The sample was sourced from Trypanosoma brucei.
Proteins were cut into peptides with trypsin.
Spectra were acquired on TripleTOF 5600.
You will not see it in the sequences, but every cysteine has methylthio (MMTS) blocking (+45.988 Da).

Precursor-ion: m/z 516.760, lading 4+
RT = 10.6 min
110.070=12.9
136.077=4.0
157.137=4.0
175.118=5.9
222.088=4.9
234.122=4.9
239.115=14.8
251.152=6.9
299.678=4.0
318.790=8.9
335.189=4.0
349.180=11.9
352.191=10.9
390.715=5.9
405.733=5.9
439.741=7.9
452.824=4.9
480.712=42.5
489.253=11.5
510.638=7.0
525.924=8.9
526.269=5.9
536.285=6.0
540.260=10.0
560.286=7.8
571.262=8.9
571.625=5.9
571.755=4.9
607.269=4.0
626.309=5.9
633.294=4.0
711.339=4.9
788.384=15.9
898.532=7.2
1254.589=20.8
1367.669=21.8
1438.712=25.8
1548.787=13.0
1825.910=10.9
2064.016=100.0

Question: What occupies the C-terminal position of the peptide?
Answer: R, arginine.

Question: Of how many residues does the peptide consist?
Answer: 17 residues.

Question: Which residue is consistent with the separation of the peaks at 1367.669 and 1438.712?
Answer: The difference is 71.043, which corresponds to alanine (A), residue mass 71.037.

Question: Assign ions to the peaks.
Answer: {"175.12": "y1", "540.26": "y4", "571.26": "y9²⁺", "1254.59": "y10", "1367.67": "y11", "1438.71": "y12", "788.38": "y13²⁺", "525.92": "y13³⁺", "571.63": "y14³⁺", "1825.91": "y15", "239.12": "b2", "352.19": "b3", "489.25": "b4", "626.31": "b5", "349.18": "b6²⁺", "711.34": "y12-NH3²⁺", "2064.02": "prec", "251.15": "HL internal", "110.07": "imm. H", "136.08": "imm. Y"}

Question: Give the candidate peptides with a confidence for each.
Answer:
1. THLHHAILSNREDYAMR (confidence 0.99)